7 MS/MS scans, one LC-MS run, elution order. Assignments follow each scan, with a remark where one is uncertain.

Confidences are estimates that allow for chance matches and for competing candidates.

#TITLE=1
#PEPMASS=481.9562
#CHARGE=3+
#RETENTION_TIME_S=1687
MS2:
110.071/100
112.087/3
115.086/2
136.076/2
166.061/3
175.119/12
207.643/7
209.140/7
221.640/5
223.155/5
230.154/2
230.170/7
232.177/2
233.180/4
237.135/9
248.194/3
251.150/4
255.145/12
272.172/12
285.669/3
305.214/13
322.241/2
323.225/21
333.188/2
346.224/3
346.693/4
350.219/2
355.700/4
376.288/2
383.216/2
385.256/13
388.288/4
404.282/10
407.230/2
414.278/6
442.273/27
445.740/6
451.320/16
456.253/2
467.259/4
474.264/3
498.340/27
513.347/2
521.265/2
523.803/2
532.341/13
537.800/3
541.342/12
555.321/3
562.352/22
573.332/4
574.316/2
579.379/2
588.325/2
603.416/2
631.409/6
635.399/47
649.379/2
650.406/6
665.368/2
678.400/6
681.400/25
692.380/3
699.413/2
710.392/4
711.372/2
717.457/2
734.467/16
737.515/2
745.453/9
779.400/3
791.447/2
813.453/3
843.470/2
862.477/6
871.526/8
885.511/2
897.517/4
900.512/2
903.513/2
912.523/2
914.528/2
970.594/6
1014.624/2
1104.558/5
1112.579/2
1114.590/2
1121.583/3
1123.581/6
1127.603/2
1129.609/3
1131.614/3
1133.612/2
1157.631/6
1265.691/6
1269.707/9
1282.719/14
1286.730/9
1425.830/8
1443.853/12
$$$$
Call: [TMTpro]-VQVNHE[Dehydrated]K[TMTpro] [fairly high, 90%]
Formula: C52[13C]14H108N14[15N]4O17 | Error: -1.6 ppm | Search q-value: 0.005 | Source protein: Hexokinase-1 (Hk1, P05708) | Order not shown by the fragments: none
Peak labels:
| m/z | ion |
|---|---|
| 110.071 | Imm-H |
| 681.400 | y(3)-H2O |
| 562.352 | y(2) |
| 451.320 | y(1) |
| 305.214 | intact tag |
| 532.341 | b(2) |
| 1443.853 | prec |
| 404.282 | b(1) |
| 745.453 | b(4) |
| 631.409 | b(3) |
| 813.453 | y(4) |
| 407.230 | y(4)^2+ |
| 912.523 | y(5) |
| 376.288 | a(1) |
| 699.413 | y(3) |
| 603.416 | a(3) |
| 717.457 | a(4) |

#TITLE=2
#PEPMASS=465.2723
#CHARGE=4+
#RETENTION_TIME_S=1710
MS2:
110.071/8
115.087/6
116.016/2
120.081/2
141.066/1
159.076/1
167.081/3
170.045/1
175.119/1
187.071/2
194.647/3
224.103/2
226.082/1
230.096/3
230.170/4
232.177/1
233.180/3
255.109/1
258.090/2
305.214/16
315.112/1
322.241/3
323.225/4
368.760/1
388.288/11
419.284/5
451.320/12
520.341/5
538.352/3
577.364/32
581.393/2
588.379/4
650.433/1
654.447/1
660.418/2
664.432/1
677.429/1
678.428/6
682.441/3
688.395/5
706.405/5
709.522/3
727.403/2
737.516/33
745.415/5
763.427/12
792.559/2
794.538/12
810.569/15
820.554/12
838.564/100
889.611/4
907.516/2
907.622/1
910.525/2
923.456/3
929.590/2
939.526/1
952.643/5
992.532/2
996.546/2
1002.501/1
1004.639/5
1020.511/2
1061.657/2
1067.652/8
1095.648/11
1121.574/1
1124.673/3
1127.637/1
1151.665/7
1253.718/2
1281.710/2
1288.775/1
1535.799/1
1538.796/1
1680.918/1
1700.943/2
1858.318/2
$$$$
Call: [TMTpro]-K[TMTpro]TPC[Carbamidomethyl]GEGS[Dehydrated]K[TMTpro] [fairly high, 85%]; anything else [very low, 15%]
Formula: C62[13C]21H139N15[15N]6O23S | Error: +0.0 ppm | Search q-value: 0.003 | Order not shown by the fragments: none
Peak labels:
| m/z | ion |
|---|---|
| 838.564 | b(2) |
| 737.516 | b(1) |
| 577.364 | y(3) |
| 305.214 | intact tag |
| 810.569 | a(2) |
| 763.427 | y(5) |
| 451.320 | y(1) |
| 820.554 | b(2)-H2O |
| 1095.648 | b(4) |
| 1067.652 | a(4) |
| 688.395 | y(4)-H2O |
| 745.415 | y(5)-H2O |
| 706.405 | y(4) |
| 520.341 | y(2) |
| 709.522 | a(1) |
| 230.096 | int. PC[Carbamidomethyl]-CO |
| 923.456 | y(6) |
| 1020.511 | y(7) |
| 258.090 | int. PC[Carbamidomethyl] |
| 1253.718 | a(6) |
| 1281.710 | b(6) |
| 187.071 | int. GE |
| 159.076 | int. GE-CO |
| 907.622 | a(3) |
| 1002.501 | y(7)-H2O |
| 315.112 | int. PC[Carbamidomethyl]G |

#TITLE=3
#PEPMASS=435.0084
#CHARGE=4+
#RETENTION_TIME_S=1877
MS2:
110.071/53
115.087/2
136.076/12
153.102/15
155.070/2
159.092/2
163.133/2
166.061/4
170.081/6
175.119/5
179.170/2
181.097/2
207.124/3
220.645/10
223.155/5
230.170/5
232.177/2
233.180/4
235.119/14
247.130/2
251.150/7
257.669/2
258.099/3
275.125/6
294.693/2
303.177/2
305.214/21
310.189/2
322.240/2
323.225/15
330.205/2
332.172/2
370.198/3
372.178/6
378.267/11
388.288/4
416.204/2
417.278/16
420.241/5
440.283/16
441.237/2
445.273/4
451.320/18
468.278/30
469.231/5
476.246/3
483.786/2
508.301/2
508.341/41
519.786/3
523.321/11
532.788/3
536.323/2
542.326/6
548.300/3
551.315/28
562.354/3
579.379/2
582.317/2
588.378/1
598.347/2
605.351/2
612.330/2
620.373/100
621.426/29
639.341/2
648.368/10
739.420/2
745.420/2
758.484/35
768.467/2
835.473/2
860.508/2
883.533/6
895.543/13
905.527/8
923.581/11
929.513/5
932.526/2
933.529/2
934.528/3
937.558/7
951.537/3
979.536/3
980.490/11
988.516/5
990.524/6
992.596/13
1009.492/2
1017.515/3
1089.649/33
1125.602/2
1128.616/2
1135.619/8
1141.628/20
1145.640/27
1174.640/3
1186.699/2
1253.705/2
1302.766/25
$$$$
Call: [TMTpro]-YT[Dehydrated]PPPHHLGK[TMTpro] [fairly high, 90%]
Formula: C70[13C]14H127N17[15N]4O18 | Error: +1.5 ppm | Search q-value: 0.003 | Order not shown by the fragments: none
Peak labels:
| m/z | ion |
|---|---|
| 620.373 | a(3) |
| 110.071 | Imm-H |
| 508.341 | y(2) |
| 758.484 | y(4) |
| 1089.649 | y(7) |
| 468.278 | b(1) |
| 621.426 | y(3) |
| 551.315 | b(2) |
| 305.214 | intact tag |
| 451.320 | y(1) |
| 440.283 | a(1) |
| 153.102 | int. T[Dehydrated]P-CO |
| 235.119 | int. PH |
| 895.543 | y(5) |
| 992.596 | y(6) |
| 136.076 | Imm-Y |
| 523.321 | a(2) |
| 648.368 | b(3) |
| 251.150 | int. HL |
| 275.125 | int. HH |
| 372.178 | int. PHH |
| 469.231 | int. PPHH |
| 223.155 | int. HL-CO |
| 979.536 | b(6) |
| 951.537 | a(6) |
| 207.124 | int. PH-CO |
| 582.317 | int. PPHHL |
| 332.172 | int. PPH |
| 181.097 | int. T[Dehydrated]P |
| 247.130 | int. HH-CO |
| 745.420 | b(4) |
| 1186.699 | y(8) |
| 639.341 | int. PPHHLG |

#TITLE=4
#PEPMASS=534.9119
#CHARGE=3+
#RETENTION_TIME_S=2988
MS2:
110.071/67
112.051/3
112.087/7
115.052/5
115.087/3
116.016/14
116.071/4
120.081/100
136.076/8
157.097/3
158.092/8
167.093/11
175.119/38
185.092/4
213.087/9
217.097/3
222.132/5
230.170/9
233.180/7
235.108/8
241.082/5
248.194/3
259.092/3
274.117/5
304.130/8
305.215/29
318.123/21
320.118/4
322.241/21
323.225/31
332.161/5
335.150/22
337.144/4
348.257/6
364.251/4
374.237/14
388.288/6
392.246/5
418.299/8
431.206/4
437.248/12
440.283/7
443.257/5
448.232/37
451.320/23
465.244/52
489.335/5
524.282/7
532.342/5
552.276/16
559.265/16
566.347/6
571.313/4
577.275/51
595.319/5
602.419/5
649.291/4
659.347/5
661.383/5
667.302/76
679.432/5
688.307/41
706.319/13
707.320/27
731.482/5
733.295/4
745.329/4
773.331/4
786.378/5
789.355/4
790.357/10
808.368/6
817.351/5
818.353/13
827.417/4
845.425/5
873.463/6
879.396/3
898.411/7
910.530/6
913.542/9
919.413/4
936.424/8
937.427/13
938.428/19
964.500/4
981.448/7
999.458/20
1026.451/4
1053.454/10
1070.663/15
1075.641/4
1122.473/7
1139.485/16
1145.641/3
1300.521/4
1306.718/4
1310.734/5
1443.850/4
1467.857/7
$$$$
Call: [TMTpro]-C[Carbamidomethyl]SDFT[Dehydrated]EEIC[Carbamidomethyl]R [fairly high, 90%]
Formula: C60[13C]7H104N16[15N]2O23S2 | Error: +0.0 ppm | Source protein: Isocitrate dehydrogenase [NAD] subunit alpha, mitochondrial (Idh3a, Q99NA5) | Order not shown by the fragments: none
Peak labels:
| m/z | ion |
|---|---|
| 120.081 | Imm-F |
| 667.302 | b(3) |
| 465.244 | b(1) |
| 577.275 | y(4) |
| 688.307 | y(5)-H2O |
| 175.119 | y(1) |
| 448.232 | y(3) |
| 305.215 | intact tag |
| 335.150 | y(2) |
| 318.123 | y(2)-NH3 |
| 559.265 | y(4)-H2O |
| 552.276 | b(2) |
| 706.319 | y(5) |
| 437.248 | a(1) |
| 213.087 | int. T[Dehydrated]E |
| 158.092 | y(1)-NH3 |
| 936.424 | y(7) |
| 112.087 | Imm-R-NH3 |
| 524.282 | a(2) |
| 241.082 | int. EE-H2O |
| 649.291 | b(3)-H2O |
| 1026.451 | b(6) |
| 431.206 | y(3)-NH3 |
| 185.092 | int. T[Dehydrated]E-CO |
| 789.355 | y(6) |
| 259.092 | int. EE |
| 879.396 | b(5)-H2O |

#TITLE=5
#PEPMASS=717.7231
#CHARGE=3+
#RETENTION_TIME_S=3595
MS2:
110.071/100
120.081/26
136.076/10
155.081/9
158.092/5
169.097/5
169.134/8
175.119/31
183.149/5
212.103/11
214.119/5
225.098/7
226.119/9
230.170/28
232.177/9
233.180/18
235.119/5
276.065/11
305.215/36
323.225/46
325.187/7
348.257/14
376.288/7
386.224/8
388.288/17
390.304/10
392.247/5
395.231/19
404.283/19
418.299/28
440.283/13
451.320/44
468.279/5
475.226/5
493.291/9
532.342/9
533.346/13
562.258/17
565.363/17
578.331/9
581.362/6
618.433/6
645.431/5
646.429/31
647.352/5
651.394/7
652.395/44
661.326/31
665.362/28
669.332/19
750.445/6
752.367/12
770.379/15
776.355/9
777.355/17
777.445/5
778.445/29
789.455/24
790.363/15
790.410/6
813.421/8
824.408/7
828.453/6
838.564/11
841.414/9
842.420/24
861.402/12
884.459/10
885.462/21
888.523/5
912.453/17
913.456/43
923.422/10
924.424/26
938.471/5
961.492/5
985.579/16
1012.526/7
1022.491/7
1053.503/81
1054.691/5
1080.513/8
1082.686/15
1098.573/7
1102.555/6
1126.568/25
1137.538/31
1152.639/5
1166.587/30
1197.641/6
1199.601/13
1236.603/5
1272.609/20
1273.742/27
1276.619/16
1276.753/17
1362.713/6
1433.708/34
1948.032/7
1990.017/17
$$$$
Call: [TMTpro]-LC[Carbamidomethyl]SIC[Carbamidomethyl]DLPVHSNK[TMTpro] [high, 99%]
Formula: C80[13C]14H157N21[15N]4O27S2 | Error: +0.1 ppm | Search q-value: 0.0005 | Order not shown by the fragments: none
Peak labels:
| m/z | ion |
|---|---|
| 110.071 | Imm-H |
| 1053.503 | b(6) |
| 451.320 | y(1) |
| 652.395 | y(3) |
| 305.215 | intact tag |
| 1166.587 | b(7) |
| 778.445 | b(4) |
| 418.299 | b(1) |
| 665.362 | b(3) |
| 789.455 | y(4) |
| 842.420 | b(12)-NH3^2+ |
| 395.231 | y(4)^2+ |
| 565.363 | y(2) |
| 985.579 | y(6) |
| 390.304 | a(1) |
| 493.291 | y(6)^2+ |
| 578.331 | b(2) |
| 386.224 | y(4)-H2O^2+ |
| 1362.713 | b(9) |
| 938.471 | b(5) |
| 647.352 | b(3)-H2O |
| 888.523 | y(5) |

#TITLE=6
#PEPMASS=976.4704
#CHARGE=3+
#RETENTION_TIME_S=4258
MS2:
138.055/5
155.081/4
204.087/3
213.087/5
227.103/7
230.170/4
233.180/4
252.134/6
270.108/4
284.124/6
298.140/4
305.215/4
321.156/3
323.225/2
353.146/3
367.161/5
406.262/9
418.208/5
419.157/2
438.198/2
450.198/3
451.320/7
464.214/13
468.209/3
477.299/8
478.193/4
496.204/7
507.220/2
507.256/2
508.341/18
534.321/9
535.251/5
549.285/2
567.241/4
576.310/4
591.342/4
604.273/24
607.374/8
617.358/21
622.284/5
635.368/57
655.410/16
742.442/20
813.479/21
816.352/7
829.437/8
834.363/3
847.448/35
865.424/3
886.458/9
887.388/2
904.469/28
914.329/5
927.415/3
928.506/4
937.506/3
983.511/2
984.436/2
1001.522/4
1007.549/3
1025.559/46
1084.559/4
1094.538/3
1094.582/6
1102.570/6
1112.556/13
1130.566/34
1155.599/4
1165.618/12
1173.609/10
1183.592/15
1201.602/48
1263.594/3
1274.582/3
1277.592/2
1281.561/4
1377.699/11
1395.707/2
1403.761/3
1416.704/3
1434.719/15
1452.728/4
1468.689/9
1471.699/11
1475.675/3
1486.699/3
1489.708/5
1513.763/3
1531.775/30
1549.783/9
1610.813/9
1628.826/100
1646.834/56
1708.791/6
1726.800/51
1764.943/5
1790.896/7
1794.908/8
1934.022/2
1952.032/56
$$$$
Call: [TMTpro]-TAGTPDGPEAPPGPDAS[Phospho]PDASFGK[TMTpro] [high, 99%]
Formula: C112[13C]14H194N27[15N]4O46P | Error: +0.4 ppm | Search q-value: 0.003 | Source protein: Membrane-associated phosphatidylinositol transfer protein 1 (Pitpnm1, Q5U2N3) | Order not shown by the fragments: P5-D6, A16-S17
Peak labels:
| m/z | ion |
|---|---|
| 1628.826 | y(14)-H3PO4 |
| 635.368 | b(4) |
| 1726.800 | y(14) |
| 1201.602 | b(10) |
| 1025.559 | y(7) |
| 847.448 | b(6) |
| 1130.566 | b(9) |
| 1531.775 | b(14)-H2O |
| 904.469 | b(7) |
| 617.358 | b(4)-H2O |
| 813.479 | y(5) |
| 742.442 | y(4) |
| 508.341 | y(2) |
| 655.410 | y(3) |
| 1434.719 | b(13)-H2O |
| 1183.592 | b(10)-H2O |
| 1112.556 | b(9)-H2O |
| 464.214 | int. PPGPD |
| 1165.618 | y(9)-H3PO4 |
| 1377.699 | b(12)-H2O |
| 1173.609 | a(10) |
| 1549.783 | b(14) |
| 406.262 | b(1) |
| 534.321 | b(3) |
| 886.458 | b(7)-H2O |
| 607.374 | a(4) |
| 829.437 | b(6)-H2O |
| 477.299 | b(2) |
| 496.204 | int. PDGPE |
| 451.320 | y(1) |
| 227.103 | int. PE |
| 1094.582 | y(8)-H3PO4 |
| 284.124 | int. GPE |
| 252.134 | int. PPG |
| 1102.570 | a(9) |
| 1708.791 | y(14)-H2O |
| 367.161 | int. PDGP |
| 535.251 | int. PPGPDA |
| 213.087 | int. PD |
| 1452.728 | b(13) |
| 305.215 | intact tag |
| 567.241 | int. PDGPEA |
| 928.506 | y(6) |
| 270.108 | int. PDG |
| 155.081 | int. GP |
| 1001.522 | b(8) |
| 298.140 | int. PEA |
| 1007.549 | y(7)-H2O |
| 1475.675 | y(11) |
| 1263.594 | y(9) |
| 1395.707 | b(12) |
| 983.511 | b(8)-H2O |
| 438.198 | int. PGPDA |

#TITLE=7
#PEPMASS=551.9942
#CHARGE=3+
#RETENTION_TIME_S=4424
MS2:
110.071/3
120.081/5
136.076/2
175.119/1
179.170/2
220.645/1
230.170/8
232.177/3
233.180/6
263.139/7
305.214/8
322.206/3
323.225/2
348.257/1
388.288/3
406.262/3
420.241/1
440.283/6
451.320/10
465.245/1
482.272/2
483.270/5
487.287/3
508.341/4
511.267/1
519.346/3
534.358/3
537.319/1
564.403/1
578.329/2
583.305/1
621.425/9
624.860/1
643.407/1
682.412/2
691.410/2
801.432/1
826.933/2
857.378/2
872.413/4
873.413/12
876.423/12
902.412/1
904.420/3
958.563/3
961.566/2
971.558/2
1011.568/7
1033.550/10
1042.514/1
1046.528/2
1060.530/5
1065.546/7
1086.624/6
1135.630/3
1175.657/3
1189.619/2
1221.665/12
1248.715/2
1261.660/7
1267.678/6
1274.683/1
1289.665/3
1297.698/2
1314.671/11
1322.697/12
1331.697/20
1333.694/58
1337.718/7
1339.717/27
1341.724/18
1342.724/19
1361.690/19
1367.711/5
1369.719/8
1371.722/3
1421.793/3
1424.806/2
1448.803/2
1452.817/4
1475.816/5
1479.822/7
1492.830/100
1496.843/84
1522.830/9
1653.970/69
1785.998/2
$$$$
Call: [TMTpro]-TIYTIDGLK[TMTpro] + a sodium ion in place of a proton (+21.982 Da) (site open) [low, 40%]; anything else [low, 60%]
Peak labels:
| m/z | ion |
|---|---|
| 1653.970 | prec |
| 451.320 | y(1) |
| 1033.550 | b(6) |
| 621.425 | y(3) |
| 305.214 | intact tag |
| 1135.630 | y(7) |
| 406.262 | b(1) |
| 519.346 | b(2) |
| 136.076 | Imm-Y |
| 682.412 | b(3) |
| 1248.715 | y(8) |
| 564.403 | y(2) |
| 624.860 | y(8)^2+ |

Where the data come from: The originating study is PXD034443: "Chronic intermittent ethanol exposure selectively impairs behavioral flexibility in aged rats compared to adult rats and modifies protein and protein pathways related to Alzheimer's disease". Species sampled: Rattus norvegicus. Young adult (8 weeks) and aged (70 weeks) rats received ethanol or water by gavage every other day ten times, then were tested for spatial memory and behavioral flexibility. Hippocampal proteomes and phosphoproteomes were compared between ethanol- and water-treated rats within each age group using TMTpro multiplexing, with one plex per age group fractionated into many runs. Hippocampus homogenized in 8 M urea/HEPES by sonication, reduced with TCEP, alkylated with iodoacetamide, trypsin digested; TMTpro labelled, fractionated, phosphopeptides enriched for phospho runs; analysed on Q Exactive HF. Sample details: material: hippocampus; time: aged (70 weeks old at start); tmt mix: ethanol gavage and water gavage rats; fraction: 10. Cleavage enzyme: trypsin. Which instrument? Q Exactive HF.